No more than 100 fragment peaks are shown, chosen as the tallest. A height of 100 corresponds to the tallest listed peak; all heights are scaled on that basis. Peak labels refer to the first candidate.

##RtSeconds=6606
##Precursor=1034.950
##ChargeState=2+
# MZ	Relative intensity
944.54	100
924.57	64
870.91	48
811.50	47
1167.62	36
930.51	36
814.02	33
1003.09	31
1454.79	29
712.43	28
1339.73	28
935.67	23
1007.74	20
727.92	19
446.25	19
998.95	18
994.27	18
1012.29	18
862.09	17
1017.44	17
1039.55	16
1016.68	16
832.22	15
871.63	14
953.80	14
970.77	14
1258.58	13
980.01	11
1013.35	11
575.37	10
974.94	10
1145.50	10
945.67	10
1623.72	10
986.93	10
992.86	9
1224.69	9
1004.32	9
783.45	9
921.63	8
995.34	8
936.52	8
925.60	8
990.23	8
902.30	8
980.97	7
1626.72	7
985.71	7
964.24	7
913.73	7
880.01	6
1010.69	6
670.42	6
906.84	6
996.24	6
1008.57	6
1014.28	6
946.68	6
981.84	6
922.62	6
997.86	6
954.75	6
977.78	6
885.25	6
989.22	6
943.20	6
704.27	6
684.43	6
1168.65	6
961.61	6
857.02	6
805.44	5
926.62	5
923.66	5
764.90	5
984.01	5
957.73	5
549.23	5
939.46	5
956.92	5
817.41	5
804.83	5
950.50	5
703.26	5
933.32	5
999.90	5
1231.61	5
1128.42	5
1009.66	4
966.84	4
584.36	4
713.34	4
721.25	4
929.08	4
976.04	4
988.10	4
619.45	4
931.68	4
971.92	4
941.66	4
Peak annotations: 902.30: y(8), 1145.50: y(10) +DQ, 1258.58: y(11) +I, 1623.72: y(14) +EHV, 446.25: b(2) +(tmt)-TD, 575.37: b(3) +E, 712.43: b(4) +H, 811.50: b(5) +V, 924.57: b(6) +I, 1039.55: b(7) +D, 1167.62: b(8) +Q, 1224.69: b(9) +G, 1339.73: b(10) +D, 1454.79: b(11) +D, 727.92: b(11)^2, 1626.72: b(13) +GD, 814.02: b(13)^2, 870.91: b(14)^2 +N, 944.54: b(15)^2 +F, 1128.42: y(10)-17, 684.43: a(4), 783.45: a(5), 925.60: b(6) 13C, 1168.65: b(8) 13C
Shortlist:
1. (tmt)-TDEHVIDQGDDGDNFY: confident
PTMs: a TMT 6/10/11-plex tag on the N-terminus
Calculated mass: 2067.8860 Da
Explained intensity: 47%
Cleavages seen: 13 of 15
Protein: cAMP-dependent protein kinase type II-alpha regulatory subunit (Prkar2a, P12367)
Location: 159-174
Species: Mus musculus
Peptide ends: one end was not made by the enzyme
Order taken from the database: T1-D2, G12-D13

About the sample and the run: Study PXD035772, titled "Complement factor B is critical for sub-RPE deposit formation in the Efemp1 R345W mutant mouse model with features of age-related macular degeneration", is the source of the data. The biological source of the sample is Mus musculus. The digest was prepared with trypsin. Instrument and fragmentation method: Orbitrap Fusion Lumos, CID. The fragment scans are low resolution (about ±0.5 m/z).